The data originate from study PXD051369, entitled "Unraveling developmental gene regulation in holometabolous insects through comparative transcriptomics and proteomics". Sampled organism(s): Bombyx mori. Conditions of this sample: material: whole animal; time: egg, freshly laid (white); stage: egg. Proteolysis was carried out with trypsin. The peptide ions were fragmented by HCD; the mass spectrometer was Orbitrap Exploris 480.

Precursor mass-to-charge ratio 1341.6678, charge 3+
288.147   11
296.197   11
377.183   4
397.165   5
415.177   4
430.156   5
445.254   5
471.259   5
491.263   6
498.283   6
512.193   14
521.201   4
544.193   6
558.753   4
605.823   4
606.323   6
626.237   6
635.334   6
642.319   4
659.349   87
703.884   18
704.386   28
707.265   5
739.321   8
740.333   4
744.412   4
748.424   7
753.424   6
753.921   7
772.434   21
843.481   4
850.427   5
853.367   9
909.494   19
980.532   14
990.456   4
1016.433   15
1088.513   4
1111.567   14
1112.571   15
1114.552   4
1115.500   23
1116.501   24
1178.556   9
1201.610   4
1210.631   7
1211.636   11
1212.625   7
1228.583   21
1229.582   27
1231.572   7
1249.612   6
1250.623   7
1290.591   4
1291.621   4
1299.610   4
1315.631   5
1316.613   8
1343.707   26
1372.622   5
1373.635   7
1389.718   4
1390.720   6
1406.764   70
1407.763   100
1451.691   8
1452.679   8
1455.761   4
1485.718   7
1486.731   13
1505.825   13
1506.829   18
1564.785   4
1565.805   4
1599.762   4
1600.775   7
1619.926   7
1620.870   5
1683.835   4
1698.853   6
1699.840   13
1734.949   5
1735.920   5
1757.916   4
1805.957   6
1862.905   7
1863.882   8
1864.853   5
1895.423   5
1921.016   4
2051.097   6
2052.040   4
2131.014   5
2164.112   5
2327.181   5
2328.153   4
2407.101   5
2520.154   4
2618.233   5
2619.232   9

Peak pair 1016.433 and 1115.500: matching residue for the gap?
The residue mass of valine (V) is 99.068, which matches the gap of 99.067.

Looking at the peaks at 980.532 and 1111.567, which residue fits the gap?
The separation is 131.035, consistent with methionine (M) at residue mass 131.040.

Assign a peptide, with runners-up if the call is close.
HVC[Carbamidomethyl]N[Deamidated]NLNYVISGINVYNQDADIVPVVMAHLPAGTSAR, 0.95

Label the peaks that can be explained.
1407.763 (y14 iso1); 659.349 (y7); 1406.764 (y14); 704.386 (y14^2+ iso1); 1229.582 (b10 iso1); 1116.501 (b9 iso1); 1115.500 (b9); 1228.583 (b10); 772.434 (y8); 909.494 (y9); 1506.829 (y15 iso1); 703.884 (y14^2+); 1016.433 (b8); 1112.571 (y11 iso1); 1111.567 (y11); 512.193 (b4); 980.532 (y10); 1505.825 (y15); 296.197 (internal-VPV); 853.367 (b7); 739.321 (b6); 1212.625 (y23^2+); 1210.631 (y12); 1485.718 (b13); 1600.775 (b14 iso1); 1373.635 (b12 iso1); 753.921 (y15^2+ iso1); 491.263 (y5); 635.334 (internal-PVVMAH); 626.237 (b5); 753.424 (y15^2+); 1372.622 (b12); 430.156 (internal-QDAD); 397.165 (b3); 744.412 (y15-H2O^2+); 1599.762 (b14); 521.201 (internal-YNQD); 642.319 (y7-NH3); 605.823 (y12^2+); 377.183 (internal-NYV)

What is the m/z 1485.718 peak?
Ion b13 is the peak at m/z 1485.718: the first 13 residues (HVCNNLNYVISGI), charge 1+.